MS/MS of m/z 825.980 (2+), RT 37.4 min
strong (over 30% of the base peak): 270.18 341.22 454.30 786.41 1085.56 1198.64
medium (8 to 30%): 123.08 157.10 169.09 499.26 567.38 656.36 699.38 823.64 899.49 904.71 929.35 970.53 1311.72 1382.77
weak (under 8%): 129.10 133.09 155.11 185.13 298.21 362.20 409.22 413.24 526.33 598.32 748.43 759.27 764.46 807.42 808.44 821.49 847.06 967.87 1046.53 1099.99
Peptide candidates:
  [+42.0106]-ILALLDALSTVHSQK (prob. 0.90)
Mods: acetylation on the N-terminus
Chemical formula: C74H127N19O23
Bonds covered: 12 of 14
Organism: Homo sapiens
Neutral mass: 1649.945 Da
Order not fixed by the main ion series: S13-K15
Interpreted peaks: 362.20 (y3); 499.26 (y4); 598.32 (y5); 699.38 (y6); 786.41 (y7); 899.49 (y8); 970.53 (y9); 1085.56 (y10); 1198.64 (y11); 1311.72 (y12); 656.36 (y12++); 1382.77 (y13); 748.43 (y14++); 129.10 (y1-H2O); 185.13 (internal LA); 298.21 (internal LAL); 413.24 (internal ALLD)

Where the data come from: Sample origin: Homo sapiens. Conditions of this sample: run type: fraction series; strain: HEK293; material: cells; fraction: 19. Enzyme: trypsin. Fragmentation: HCD.